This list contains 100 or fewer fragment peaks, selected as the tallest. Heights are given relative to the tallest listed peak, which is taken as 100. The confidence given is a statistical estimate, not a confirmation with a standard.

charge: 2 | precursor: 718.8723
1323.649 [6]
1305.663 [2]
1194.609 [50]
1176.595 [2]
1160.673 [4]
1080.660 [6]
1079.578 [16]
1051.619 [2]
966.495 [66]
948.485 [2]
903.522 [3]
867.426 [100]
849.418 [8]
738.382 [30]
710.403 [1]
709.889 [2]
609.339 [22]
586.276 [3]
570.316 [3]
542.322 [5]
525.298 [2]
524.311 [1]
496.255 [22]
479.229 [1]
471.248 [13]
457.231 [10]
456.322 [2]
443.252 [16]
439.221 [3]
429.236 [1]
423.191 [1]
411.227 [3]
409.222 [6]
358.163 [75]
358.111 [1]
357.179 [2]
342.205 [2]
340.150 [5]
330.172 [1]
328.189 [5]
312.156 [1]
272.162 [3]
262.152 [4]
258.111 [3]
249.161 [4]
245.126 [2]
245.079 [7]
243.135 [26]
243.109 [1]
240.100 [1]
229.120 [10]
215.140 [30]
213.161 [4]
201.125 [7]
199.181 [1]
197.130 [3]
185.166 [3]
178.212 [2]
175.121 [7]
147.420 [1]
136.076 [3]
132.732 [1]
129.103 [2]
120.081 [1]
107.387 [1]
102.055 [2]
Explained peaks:
175.12 y1 +R
262.15 y2 +S
409.22 y3 +F
496.26 y4 +S
609.34 y5 +L
738.38 y6 +E
867.43 y7 +E
966.50 y8 +V
1079.58 y9 +L
1194.61 y10 +D
1323.65 y11 +E
243.14 b2 +LE
358.16 b3 +D
471.25 b4 +L
570.32 b5 +V
245.13 y2-17
479.23 y4-17
849.42 y7-18
948.49 y8-18
1176.60 y10-18
340.15 b3-18
215.14 a2
330.17 a3
443.25 a4
542.32 a5
185.17 int LV-28
201.13 int LS
213.16 int LV
229.12 int DL
245.08 int ED
328.19 int DLV
342.21 int LVE
457.23 int EDLV
102.06 imm E
120.08 imm F
Proposed sequence: LEDLVEELSFSR [0.99]
Mods: none | Precursor error: +7.4 ppm | Share of listed intensity explained: 89% | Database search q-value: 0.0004 | Precursor neutral mass: 1435.730 Da | Specificity: one end was not made by the enzyme

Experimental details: Experimental condition: run type: standard; material: synthetic tryptic peptide pool. MS/MS on Orbitrap Fusion ETD, fragmentation by HCD. These are synthetic peptides, not a digest.